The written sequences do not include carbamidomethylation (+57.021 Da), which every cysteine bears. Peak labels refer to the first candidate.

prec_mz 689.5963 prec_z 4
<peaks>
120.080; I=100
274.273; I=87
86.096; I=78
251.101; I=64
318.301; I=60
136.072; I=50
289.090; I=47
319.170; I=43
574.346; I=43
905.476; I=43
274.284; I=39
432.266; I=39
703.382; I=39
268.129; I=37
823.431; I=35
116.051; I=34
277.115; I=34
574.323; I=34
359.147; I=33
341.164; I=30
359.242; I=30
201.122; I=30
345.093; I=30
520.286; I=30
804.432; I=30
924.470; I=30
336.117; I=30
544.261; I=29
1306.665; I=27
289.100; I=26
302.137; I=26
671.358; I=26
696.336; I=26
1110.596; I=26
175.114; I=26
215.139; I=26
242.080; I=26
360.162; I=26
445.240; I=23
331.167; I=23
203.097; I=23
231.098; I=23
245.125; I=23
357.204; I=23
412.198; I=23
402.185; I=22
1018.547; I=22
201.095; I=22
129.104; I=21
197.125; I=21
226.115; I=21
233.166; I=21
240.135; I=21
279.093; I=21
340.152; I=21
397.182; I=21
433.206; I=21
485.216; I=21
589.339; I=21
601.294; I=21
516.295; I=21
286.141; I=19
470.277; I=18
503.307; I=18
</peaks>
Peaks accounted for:
319.170: y3
432.266: y4
503.307: y5
574.323: y6
703.382: y7
804.432: y8
905.476: y9
1018.547: y10
1306.665: y13
245.125: y2-NH3
823.431: y17-NH3^2
289.100: internal CGA
302.137: internal TEA
402.185: internal CGAL
86.096: imm L/I
120.080: imm F
Possible identities:
1) GLFEAEDLFASAVVCGALTTEAALGSR (prob. 0.90)
Precursor error: +1.0 ppm
Taxon: Klebsiella pneumoniae
Observed mass: 2754.356 Da
Residues whose order the peaks leave open: G1-V14, C15-A17, G25-R27

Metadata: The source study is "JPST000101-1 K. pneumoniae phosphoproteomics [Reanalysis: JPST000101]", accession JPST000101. Material from Klebsiella pneumoniae was analysed. The sample: extract: phosphopeptide enrichment. enzyme=trypsin. Instrument: TripleTOF 5600.